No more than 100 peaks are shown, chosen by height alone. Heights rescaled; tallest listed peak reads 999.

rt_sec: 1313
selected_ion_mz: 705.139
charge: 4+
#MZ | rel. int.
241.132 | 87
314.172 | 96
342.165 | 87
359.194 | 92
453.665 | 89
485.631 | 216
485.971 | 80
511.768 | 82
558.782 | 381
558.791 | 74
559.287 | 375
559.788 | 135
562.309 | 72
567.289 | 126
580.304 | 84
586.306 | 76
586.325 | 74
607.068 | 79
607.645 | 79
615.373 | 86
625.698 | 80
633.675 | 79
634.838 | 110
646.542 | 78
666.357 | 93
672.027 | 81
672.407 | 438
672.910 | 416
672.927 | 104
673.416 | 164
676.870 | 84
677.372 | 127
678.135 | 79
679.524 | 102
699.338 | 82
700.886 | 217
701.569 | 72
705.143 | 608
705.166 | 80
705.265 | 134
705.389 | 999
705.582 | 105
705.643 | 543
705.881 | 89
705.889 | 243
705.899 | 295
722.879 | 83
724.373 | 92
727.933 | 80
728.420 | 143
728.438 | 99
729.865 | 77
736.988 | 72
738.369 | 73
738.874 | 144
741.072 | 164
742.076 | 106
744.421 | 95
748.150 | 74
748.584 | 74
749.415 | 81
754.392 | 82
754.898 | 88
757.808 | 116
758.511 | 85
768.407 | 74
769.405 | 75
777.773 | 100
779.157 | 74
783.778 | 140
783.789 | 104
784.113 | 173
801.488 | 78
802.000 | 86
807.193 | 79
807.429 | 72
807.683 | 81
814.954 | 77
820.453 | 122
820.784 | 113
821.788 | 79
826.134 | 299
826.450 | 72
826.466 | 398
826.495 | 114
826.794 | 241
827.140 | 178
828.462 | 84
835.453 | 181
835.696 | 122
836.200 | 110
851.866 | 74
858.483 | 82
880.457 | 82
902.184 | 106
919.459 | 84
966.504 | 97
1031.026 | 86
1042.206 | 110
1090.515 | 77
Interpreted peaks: 672.407 is y11^2, 826.134 is y20^3, 902.184 is y22^3, 342.165 is b3, 1090.515 is b9, 1031.026 is b17^2, 768.407 is b19^3, 615.373 is y10-17^2, 727.933 is y12-17^2, 314.172 is a3, 700.886 is prec-17^4, 705.143 is prec^4, 672.910 is y11^2 iso1, 673.416 is y11^2 iso2, 705.389 is prec^4 iso1, 705.643 is prec^4 iso2, 705.889 is prec^4 iso3, 705.899 is prec^4 iso3, 728.438 is y12-17^2 iso1, 826.466 is y20^3 iso1, 826.794 is y20^3 iso2
Peptide: (ac)-ADIQTERAYQKQPTIFQNKKRVL (highly likely)
Explained intensity: 41%
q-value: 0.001
Organism: Mus musculus
Neutral mass: 2816.527 Da

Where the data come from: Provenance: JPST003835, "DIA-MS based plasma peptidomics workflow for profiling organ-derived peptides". Organism(s): Mus musculus. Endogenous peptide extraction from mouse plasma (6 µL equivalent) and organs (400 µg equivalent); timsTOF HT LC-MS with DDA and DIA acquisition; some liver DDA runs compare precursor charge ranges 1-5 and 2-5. Sample conditions: material: kidney; extract: endogenous peptide extract. No digest: the peptides were measured without adding a protease. MS instrument: timsTOF HT.